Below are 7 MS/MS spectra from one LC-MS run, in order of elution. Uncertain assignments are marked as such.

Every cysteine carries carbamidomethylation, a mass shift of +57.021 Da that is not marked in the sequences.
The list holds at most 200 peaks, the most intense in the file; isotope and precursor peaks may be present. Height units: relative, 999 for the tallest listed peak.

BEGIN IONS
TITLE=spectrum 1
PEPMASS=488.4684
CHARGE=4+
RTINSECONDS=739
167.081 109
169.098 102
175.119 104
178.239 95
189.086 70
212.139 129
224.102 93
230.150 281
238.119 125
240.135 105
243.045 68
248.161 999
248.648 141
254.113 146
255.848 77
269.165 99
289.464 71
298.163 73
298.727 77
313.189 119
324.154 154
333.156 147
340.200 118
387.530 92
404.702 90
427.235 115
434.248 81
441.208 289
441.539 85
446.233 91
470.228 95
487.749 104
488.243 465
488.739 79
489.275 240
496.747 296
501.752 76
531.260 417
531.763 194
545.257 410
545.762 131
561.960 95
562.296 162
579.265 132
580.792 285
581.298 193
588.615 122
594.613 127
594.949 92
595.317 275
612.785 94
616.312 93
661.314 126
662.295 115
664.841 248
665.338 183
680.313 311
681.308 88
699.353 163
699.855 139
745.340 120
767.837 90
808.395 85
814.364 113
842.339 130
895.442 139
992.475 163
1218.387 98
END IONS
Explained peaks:
- y2, 248.161
- y10-H3PO4^2, 531.260
- y6, 680.313
- y9^2, 496.747
- y11-H3PO4^2, 580.792
- y2-H2O, 230.150
- b7-H3PO4, 595.317
- y13-H3PO4^2, 664.841
- y10-H3PO4^2 iso1, 531.763
- y11-H3PO4^2 iso1, 581.298
- y13-H3PO4^2 iso1, 665.338
- y9, 992.475
- y8, 895.442
- y5, 579.265
- internal-PSK, 313.189
- b4-H2O, 340.200
- y6-H2O, 662.295
- b5-H3PO4, 427.235
- internal-PA, 169.098
- y12-H3PO4^2, 616.312
- y7^2, 404.702
- y7, 808.395
- b7-H3PO4^2, 298.163
- internal-TS, 189.086
Top candidate: AGTKS[+79.9663]PAVS[+79.9663]PSKTSEDTK
Confidence: favoured
Could also be: AGT[+79.9663]KSPAVS[+79.9663]PSKTSEDTK, outside chance
The doubt is over which residue is modified.
Protein's organism: Mus musculus

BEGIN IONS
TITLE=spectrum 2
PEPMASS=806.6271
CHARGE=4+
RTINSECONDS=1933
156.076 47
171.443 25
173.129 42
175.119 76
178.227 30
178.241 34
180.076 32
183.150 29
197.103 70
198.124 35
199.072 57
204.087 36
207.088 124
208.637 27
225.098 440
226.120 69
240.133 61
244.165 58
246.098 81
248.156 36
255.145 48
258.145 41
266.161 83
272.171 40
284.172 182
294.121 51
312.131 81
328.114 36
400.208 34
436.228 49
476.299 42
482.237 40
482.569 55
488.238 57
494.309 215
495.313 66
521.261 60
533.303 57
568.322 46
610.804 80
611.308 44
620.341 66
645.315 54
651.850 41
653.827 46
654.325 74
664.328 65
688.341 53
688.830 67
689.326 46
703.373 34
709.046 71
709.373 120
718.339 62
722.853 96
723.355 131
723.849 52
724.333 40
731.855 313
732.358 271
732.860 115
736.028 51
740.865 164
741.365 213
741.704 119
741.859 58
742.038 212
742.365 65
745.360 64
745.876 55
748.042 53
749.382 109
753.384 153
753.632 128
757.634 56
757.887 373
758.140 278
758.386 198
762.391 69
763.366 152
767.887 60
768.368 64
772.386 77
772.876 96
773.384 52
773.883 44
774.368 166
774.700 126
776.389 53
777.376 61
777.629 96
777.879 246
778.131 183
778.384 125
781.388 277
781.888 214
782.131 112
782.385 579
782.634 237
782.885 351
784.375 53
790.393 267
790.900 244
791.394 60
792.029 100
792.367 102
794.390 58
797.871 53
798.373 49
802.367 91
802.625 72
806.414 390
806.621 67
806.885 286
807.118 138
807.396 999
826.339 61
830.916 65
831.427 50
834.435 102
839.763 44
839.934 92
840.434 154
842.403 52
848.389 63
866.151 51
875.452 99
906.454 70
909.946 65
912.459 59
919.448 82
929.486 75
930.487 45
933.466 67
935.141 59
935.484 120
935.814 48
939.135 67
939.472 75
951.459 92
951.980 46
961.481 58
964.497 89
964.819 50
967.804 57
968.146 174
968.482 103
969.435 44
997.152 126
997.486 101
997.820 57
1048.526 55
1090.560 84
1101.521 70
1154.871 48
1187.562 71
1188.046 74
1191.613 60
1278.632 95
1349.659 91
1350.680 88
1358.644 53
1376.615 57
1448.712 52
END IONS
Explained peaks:
- b2, 225.098
- b16-H2O^2, 731.855
- b17-H2O^2, 781.388
- b16-H2O^2 iso1, 732.358
- b17^2, 790.393
- b17^2 iso1, 790.900
- y4, 494.309
- b17-H2O^2 iso1, 781.888
- b16^2 iso1, 741.365
- y2, 284.172
- b16^2, 740.865
- b18^2 iso1, 840.434
- b2-H2O, 207.088
- b16-H2O^2 iso2, 732.860
- prec-H3PO4^4, 782.131
- b19^2, 875.452
- b18^2, 839.934
- prec-NH3^4, 802.367
- y2-H2O, 266.161
- b3, 312.131
- b14^2 iso1, 654.325
- prec-NH3^4 iso1, 802.625
- a2, 197.103
- y10-H3PO4, 1101.521
- b15-NH3^2, 688.830
- y4 iso1, 495.313
- b18-H2O^2, 830.916
- y6, 718.339
- internal-VAS-H2O, 240.133
- y13-H3PO4, 1376.615
- y8^2, 488.238
- b14-NH3^2, 645.315
- b15-H2O^2, 688.341
- y27^2, 1358.644
- b3-H2O, 294.121
- b14^3, 436.228
- b15-NH3^2 iso1, 689.326
- b14^2, 653.827
- y4-H2O, 476.299
- internal-VAS, 258.145
- y14-H3PO4^2, 724.333
- b7-H2O, 703.373
Top candidate: HSSPVGRPSVGSASSSVVASTSGS[+79.9663]KEGS[+79.9663]PLHK
Confidence: uncertain
Could also be: HSSPVGRPSVGSASSSVVASTS[+79.9663]GSKEGS[+79.9663]PLHK, outside chance; HSSPVGRPSVGSASSSVVAS[+79.9663]TSGSKEGS[+79.9663]PLHK, outside chance; HSSPVGRPSVGSASSSVVAST[+79.9663]SGSKEGS[+79.9663]PLHK, outside chance
The doubt is over which residue is modified.

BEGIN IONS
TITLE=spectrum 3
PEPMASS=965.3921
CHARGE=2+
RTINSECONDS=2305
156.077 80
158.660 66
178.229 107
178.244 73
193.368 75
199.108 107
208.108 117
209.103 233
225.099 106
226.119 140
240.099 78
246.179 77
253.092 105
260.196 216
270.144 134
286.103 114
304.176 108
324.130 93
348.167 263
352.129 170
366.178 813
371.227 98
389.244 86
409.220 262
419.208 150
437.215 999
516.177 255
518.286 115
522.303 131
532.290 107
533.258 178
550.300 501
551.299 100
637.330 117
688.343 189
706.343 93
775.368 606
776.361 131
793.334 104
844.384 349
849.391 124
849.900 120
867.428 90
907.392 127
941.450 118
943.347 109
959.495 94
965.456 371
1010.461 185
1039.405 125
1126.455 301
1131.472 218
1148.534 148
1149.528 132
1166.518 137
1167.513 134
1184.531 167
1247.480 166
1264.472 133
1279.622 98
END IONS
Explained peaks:
- b4, 437.215
- b3, 366.178
- y6, 775.368
- b5, 550.300
- y7-H3PO4, 844.384
- y9, 1126.455
- b3-H2O, 348.167
- a4, 409.220
- internal-PCEE, 516.177
- internal-HA, 209.103
- y2, 260.196
- b4-H2O, 419.208
- a5, 522.303
- b6, 637.330
- y4, 518.286
- b5-H2O, 532.290
- internal-DH-CO, 225.099
- internal-DH, 253.092
- b5 iso1, 551.299
- y3-H2O, 371.227
- internal-DHA, 324.130
- b7-H3PO4, 706.343
- y3, 389.244
Top candidate: LDHALSS[+79.9663]PSS[+79.9663]PCEEIK
Confidence: probable
Could also be: LDHALSS[+79.9663]PS[+79.9663]SPCEEIK, outside chance
The doubt is over which residue is modified.
Chemical formula: C74H122N20O34P2S
Precursor mass error: +3.5 ppm
Protein's organism: Mus musculus

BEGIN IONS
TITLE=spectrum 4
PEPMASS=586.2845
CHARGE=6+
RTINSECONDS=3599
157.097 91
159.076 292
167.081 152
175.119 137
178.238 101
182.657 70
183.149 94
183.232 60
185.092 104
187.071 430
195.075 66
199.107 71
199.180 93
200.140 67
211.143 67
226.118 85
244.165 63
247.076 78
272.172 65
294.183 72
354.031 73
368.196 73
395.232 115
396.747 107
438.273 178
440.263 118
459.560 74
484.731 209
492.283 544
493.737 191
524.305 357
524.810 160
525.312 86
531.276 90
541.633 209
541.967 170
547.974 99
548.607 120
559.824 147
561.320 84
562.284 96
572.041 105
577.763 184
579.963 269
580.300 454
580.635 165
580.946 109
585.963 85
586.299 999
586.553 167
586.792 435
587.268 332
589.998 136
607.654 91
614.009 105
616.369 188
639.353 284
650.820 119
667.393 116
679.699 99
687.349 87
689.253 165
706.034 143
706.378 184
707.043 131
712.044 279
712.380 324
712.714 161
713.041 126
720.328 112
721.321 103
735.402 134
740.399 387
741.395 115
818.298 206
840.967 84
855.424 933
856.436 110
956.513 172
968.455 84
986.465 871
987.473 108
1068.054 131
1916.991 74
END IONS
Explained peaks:
- y10^2, 524.305
- b7, 818.298
- y12^2, 616.369
- b6, 689.253
- y10^2 iso1, 524.810
- y11^2, 559.824
- y1, 175.119
- y17^3, 589.998
- y8^2, 440.263
- b7-H3PO4, 720.328
- y7^2, 396.747
- y20^3, 679.699
- y10^2 iso2, 525.312
- y16^2, 840.967
- b2, 199.107
- y2, 272.172
Top candidate: TPS[+79.9663]PPEEPSPLPS[+79.9663]PTASPNHTLAPASPAPVRPR
Confidence: outside chance
Could also be: TPS[+79.9663]PPEEPSPLPSPTAS[+79.9663]PNHTLAPASPAPVRPR, outside chance; TPS[+79.9663]PPEEPS[+79.9663]PLPSPTASPNHTLAPASPAPVRPR, outside chance
The doubt is over which residue is modified.
Apparently also in the isolation window: GEMDTFPTFK/2 at m/z 586.77, with b2 187.071, y2 294.183, y3 395.232, y4 492.283, y5 639.353, y6 740.399, y7 855.424, y8 986.465

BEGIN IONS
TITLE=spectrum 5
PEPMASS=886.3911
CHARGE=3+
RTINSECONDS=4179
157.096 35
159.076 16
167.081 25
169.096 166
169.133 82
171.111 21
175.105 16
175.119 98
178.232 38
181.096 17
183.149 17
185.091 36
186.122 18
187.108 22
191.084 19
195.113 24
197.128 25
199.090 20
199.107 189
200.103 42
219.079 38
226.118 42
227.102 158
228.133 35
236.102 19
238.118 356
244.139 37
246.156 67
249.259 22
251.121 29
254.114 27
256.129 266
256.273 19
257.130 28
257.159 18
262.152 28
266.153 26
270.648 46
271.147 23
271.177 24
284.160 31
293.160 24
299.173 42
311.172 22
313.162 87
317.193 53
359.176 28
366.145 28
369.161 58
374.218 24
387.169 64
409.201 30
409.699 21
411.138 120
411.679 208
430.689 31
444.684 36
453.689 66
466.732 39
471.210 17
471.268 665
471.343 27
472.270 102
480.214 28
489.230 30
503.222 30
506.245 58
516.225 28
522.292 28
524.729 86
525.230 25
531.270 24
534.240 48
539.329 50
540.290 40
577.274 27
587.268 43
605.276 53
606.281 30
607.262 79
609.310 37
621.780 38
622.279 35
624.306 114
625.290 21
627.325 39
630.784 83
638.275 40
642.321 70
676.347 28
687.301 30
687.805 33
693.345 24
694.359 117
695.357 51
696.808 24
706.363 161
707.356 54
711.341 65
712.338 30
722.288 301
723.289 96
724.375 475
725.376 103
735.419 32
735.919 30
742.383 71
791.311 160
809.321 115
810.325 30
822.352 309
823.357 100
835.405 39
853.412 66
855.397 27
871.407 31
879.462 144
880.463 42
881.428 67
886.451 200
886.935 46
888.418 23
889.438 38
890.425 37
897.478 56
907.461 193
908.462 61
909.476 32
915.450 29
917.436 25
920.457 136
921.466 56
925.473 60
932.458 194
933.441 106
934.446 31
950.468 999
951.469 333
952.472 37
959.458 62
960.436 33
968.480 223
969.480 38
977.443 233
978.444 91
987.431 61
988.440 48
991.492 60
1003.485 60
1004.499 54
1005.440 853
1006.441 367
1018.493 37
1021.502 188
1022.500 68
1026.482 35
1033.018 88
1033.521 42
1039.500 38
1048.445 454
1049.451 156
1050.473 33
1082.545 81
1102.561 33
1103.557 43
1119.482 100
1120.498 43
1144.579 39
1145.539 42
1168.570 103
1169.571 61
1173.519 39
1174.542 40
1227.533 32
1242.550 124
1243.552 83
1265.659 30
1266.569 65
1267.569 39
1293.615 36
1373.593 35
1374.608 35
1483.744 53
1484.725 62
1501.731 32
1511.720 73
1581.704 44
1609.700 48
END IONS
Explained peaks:
- y10-H3PO4, 950.468
- b9, 1005.440
- y5, 471.268
- y8-H3PO4, 724.375
- y10, 1048.445
- b9 iso1, 1006.441
- internal-PAS-H2O, 238.118
- y10-H3PO4 iso1, 951.469
- y8, 822.352
- b6, 722.288
- internal-PAS, 256.129
- a9, 977.443
- y8^2, 411.679
- b9-H3PO4, 907.461
- internal-PE-CO, 199.107
- y11-H3PO4, 1021.502
- internal-PA, 169.096
- b7-H2O, 791.311
- internal-PE, 227.102
- y10 iso1, 1049.451
- b12-H2O, 1242.550
- b3, 411.138
- b7, 809.321
- b6-H3PO4, 624.306
- y12-H3PO4, 1168.570
- y8-H3PO4 iso1, 725.376
- y5 iso1, 472.270
- y8 iso1, 823.357
- y11, 1119.482
- y1, 175.119
- b6 iso1, 723.289
- a9 iso1, 978.444
- b3-H3PO4, 313.162
- y10^2, 524.729
- b12^2, 630.784
- b12-H2O iso1, 1243.552
- internal-PV-CO, 169.133
- b5, 607.262
- b15-H3PO4, 1511.720
- y11-H3PO4 iso1, 1022.500
- y2, 246.156
- y9-H3PO4, 853.412
- b8^2, 453.689
- b7-H3PO4, 711.341
- internal-PASM, 387.169
- b9-H3PO4 iso1, 908.462
- b9-H2O, 987.431
- y12-H3PO4 iso1, 1169.571
- y3, 317.193
- internal-PASMFA, 605.276
- b15, 1609.700
- internal-PASMF, 534.240
- b9-H2O iso1, 988.440
- y6-H3PO4^2, 270.648
- a15, 1581.704
- b11^2, 587.268
- a11, 1145.539
- internal-GAA, 200.103
- internal-PGA, 226.118
- y6-H3PO4, 540.290
- b11, 1173.519
- y7-H3PO4, 627.325
- b12-H2O^2, 621.780
- internal-SM, 219.079
- y10-H3PO4 iso2, 952.472
- b2, 244.139
- b13-H3PO4, 1293.615
- internal-SP, 185.091
- b8-H2O^2, 444.684
- b13-H2O iso1, 1374.608
- internal-SP-CO, 157.096
- b12-H2O^2 iso1, 622.279
- b13-H2O, 1373.593
- b13-H2O^2 iso1, 687.805
- internal-SPV, 284.160
- b13-H2O^2, 687.301
- b7 iso1, 810.325
- internal-PASMFA iso1, 606.281
- b9^2, 503.222
- internal-PAS iso1, 257.130
- internal-PV, 197.128
- y10^2 iso1, 525.230
- internal-SP-H2O, 167.081
- y4, 374.218
- y6-H3PO4^2 iso1, 271.147
- internal-SM-CO, 191.084
- internal-AS, 159.076
Top candidate: SRS[+79.9663]PVDSPVPASMFAPEPSS[+79.9663]PGAAR
Confidence: probable
Chemical formula: C107H171N31O42P2S
Precursor mass error: +4.5 ppm
Protein's organism: Mus musculus

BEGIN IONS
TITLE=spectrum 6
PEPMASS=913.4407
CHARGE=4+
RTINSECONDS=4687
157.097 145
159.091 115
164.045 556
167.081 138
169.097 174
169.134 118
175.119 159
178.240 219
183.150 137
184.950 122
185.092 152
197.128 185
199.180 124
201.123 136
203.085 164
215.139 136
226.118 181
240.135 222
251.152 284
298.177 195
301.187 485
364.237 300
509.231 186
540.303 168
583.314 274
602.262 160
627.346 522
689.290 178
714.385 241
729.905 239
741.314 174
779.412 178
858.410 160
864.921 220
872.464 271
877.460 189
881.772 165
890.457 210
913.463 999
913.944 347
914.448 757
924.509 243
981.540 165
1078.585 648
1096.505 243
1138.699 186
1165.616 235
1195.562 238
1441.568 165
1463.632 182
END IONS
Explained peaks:
- y12, 1078.585
- y7, 627.346
- y3, 301.187
- y13^2, 583.314
- y10, 924.509
- y8, 714.385
- y16^2, 729.905
- y13, 1165.616
- internal-PVT, 298.177
- internal-PGA, 226.118
- b7, 689.290
- y11, 981.540
- b2, 203.085
- b6, 602.262
Top candidate: AMVADNSVGDIES[+79.9663]PVTPSTPGSPPVSPGPLSPGATPGK
Confidence: uncertain
Could also be: AMVADNSVGDIESPVT[+79.9663]PSTPGSPPVSPGPLSPGATPGK, outside chance; AMVADNSVGDIESPVTPST[+79.9663]PGSPPVSPGPLSPGATPGK, outside chance; AMVADNSVGDIESPVTPSTPGS[+79.9663]PPVSPGPLSPGATPGK, outside chance
The doubt is over which residue is modified.

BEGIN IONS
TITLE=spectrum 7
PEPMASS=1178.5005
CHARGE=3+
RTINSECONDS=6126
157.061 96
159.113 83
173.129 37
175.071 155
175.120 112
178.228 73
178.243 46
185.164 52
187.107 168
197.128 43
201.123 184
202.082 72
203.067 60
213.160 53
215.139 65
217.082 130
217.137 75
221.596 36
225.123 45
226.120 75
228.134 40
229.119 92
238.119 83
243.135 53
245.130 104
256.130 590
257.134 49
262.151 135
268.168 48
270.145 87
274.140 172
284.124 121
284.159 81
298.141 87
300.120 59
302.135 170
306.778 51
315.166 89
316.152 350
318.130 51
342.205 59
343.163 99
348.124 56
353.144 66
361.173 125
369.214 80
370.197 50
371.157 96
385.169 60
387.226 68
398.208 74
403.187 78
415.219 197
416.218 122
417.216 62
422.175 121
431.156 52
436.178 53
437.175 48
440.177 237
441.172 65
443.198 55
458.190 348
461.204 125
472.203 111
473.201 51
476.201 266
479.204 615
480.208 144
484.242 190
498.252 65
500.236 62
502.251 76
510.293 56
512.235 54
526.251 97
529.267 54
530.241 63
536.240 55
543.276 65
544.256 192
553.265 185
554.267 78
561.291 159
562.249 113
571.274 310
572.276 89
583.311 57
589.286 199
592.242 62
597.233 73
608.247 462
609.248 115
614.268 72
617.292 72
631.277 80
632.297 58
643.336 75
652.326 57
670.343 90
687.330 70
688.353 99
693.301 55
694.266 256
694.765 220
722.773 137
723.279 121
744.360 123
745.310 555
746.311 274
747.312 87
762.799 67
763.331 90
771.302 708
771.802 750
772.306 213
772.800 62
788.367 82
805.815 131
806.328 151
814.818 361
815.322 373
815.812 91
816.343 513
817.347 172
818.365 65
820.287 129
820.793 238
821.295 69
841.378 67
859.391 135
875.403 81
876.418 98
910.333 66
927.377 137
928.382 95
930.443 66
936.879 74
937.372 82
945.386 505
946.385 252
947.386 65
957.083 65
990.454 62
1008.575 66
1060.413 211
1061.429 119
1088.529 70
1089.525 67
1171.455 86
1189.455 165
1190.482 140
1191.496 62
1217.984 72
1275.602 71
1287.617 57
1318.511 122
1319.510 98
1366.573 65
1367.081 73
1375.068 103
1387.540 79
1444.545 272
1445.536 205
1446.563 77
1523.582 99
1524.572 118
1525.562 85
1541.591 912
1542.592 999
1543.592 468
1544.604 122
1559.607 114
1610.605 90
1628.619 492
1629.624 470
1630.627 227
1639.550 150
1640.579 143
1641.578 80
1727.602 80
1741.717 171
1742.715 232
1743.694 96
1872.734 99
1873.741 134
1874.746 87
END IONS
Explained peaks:
- y14-H3PO4 iso1, 1542.592
- y14-H3PO4, 1541.591
- y14-H3PO4^2 iso1, 771.802
- y14-H3PO4^2, 771.302
- y4, 479.204
- b3-H2O, 256.130
- y6, 745.310
- y7, 816.343
- y8, 945.386
- y15-H3PO4, 1628.619
- y15-H3PO4 iso1, 1629.624
- y14-H3PO4 iso2, 1543.592
- y5, 608.247
- y15-H3PO4^2 iso1, 815.322
- y15-H3PO4^2, 814.818
- internal-SDL, 316.152
- b5-H2O, 458.190
- b6-H2O, 571.274
- y6 iso1, 746.311
- y13-H3PO4, 1444.545
- b5, 476.201
- y12-H3PO4^2, 694.266
- y8 iso1, 946.385
- y14^2 iso1, 820.793
- y16-H3PO4 iso1, 1742.715
- y15-H3PO4 iso2, 1630.627
- y12-H3PO4^2 iso1, 694.765
- y14-H3PO4^2 iso2, 772.306
- y9, 1060.413
- y13-H3PO4 iso1, 1445.536
- b6, 589.286
- internal-VSDL, 415.219
- internal-SL, 201.123
- b3, 274.140
- y7 iso1, 817.347
- y16-H3PO4, 1741.717
- internal-VSD, 302.135
- internal-SV, 187.107
- y10, 1189.455
- a6, 561.291
- b2, 175.071
- y4 iso1, 480.208
- y13-H3PO4^2, 722.773
- y8-H2O, 927.377
- y2, 262.151
- y17-H3PO4 iso1, 1873.741
- internal-SE, 217.082
- y14^2, 820.287
- internal-SEML, 461.204
- b4, 361.173
- y11, 1318.511
- y14-H3PO4 iso3, 1544.604
- internal-NSLT, 416.218
- internal-VSD-H2O, 284.124
- y13-H3PO4^2 iso1, 723.279
- y5 iso1, 609.248
- y1, 175.120
- internal-ML, 245.130
- b4-H2O, 343.163
- b7, 688.353
- y17-H3PO4, 1872.734
- y11 iso1, 1319.510
- b2-H2O, 157.061
- y8-H2O iso1, 928.382
- internal-DL, 229.119
- b7-H2O, 670.343
- internal-NSL, 315.166
- b6-H2O iso1, 572.276
- y17-H3PO4 iso2, 1874.746
- y6 iso2, 747.312
- internal-SDL-H2O, 298.141
- y10-H2O, 1171.455
- internal-SV-CO, 159.113
- y17-H3PO4^2 iso1, 937.372
- internal-ML-CO, 217.137
- y17-H3PO4^2, 936.879
- internal-NS, 202.082
- y14^2 iso2, 821.295
- y8 iso2, 947.386
- internal-LT, 215.139
- internal-SD, 203.067
- internal-TSE-H2O, 300.120
- internal-SEM, 348.124
- internal-LV, 213.160
- internal-LV-CO, 185.164
- internal-TSE, 318.130
- b3-H2O iso1, 257.134
- internal-LT-H2O, 197.128
- internal-SL-CO, 173.129
Top candidate: SSVSDLVNSLTSEMLMLSPGS[+79.9663]EEDEAHEGCSR
Confidence: secure
Chemical formula: C138H226N39O61PS3
Precursor mass error: +3.3 ppm
Protein's organism: Mus musculus

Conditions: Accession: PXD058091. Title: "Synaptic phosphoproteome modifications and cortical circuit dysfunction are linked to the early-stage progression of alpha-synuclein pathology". The sample material stems from Mus musculus. The sample: strain: C57; material: sensorimotor cortex homogenate; treatment: alpha-synuclein preformed fibrils; time: 3 months post-injection; extract: phosphopeptide enrichment (PolyMAC). Enzyme: trypsin. Setup: Orbitrap Fusion Lumos, HCD.